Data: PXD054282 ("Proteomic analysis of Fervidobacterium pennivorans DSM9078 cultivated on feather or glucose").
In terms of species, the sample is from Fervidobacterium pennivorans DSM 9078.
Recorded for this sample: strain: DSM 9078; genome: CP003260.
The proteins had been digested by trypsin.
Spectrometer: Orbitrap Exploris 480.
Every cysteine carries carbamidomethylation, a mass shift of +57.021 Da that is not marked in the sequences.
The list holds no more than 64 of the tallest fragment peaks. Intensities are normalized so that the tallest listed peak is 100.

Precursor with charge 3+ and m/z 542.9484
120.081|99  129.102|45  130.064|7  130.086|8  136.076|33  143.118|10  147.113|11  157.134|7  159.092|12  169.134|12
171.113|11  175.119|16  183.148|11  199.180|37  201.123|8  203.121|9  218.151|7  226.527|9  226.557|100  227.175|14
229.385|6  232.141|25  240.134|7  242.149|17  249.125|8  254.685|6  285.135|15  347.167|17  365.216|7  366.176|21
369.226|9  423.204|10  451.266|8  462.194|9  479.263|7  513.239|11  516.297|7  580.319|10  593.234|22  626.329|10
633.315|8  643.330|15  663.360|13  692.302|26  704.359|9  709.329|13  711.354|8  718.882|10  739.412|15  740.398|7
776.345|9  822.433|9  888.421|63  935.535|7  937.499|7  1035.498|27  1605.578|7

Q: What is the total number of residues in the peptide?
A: Residue count: 14.

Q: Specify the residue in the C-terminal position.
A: Arginine, R.

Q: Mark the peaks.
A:
| m/z | ion |
|---|---|
| 175.119 | y1+ |
| 232.141 | y2+ |
| 347.167 | y3+ |
| 462.194 | y4+ |
| 593.234 | y5+ |
| 692.302 | y6+ |
| 888.421 | y8+ |
| 1035.498 | y9+ |
| 227.175 | b2+ |
| 739.412 | b6+ |
| 935.535 | b8+ |
| 199.180 | a2+ |
| 366.176 | internal EVH |
| 479.263 | internal LEVH |
| 120.081 | F immonium |

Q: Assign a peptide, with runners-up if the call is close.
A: ILEVHFPVVMDDGR (confidence 0.99)

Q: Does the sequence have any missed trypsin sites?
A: Zero missed sites.

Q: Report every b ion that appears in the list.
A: b2, b6 and b8.

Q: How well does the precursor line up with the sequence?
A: The expected m/z is 542.9485, making the error -0.1 ppm.